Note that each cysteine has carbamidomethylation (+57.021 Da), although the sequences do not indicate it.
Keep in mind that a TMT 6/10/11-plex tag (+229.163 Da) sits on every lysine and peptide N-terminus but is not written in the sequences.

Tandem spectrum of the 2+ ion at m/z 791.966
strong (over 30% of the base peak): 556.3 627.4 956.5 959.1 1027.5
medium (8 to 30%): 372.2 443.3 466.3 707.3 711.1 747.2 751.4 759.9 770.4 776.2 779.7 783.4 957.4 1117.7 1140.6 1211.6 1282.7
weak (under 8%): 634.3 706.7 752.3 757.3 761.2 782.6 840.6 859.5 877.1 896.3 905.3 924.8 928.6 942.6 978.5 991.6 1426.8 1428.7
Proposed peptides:
- AAALAPGPAPAPPPR, 99%
PTMs: only the fixed ones
Molecular formula: C70[13C]4H120N19[15N]O18
Theoretical neutral mass: 1581.9194 Da
Intensity explained: 60%
Source protein: UPF0450 protein C17orf58 (C17orf58, Q2M2W7)
Location: 158-172
Organism: Homo sapiens
Precursor neutral mass: 1581.917 Da
Interpreted peaks: b2 = 372.2, b3 = 443.3, y4 = 466.3, b4 = 556.3, b5 = 627.4, y6 = 634.3, y9 = 859.5, y10 = 956.5, y10 isotope = 957.4, y11 = 1027.5, b11 = 1117.7, y12 = 1140.6, y13 = 1211.6, y14 = 1282.7

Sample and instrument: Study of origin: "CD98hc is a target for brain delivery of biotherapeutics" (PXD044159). The sample material stems from Homo sapiens. The proteins were cleaved with trypsin. Acquisition: CID on Orbitrap Fusion. MS2 resolution: low (0.5 m/z tolerance).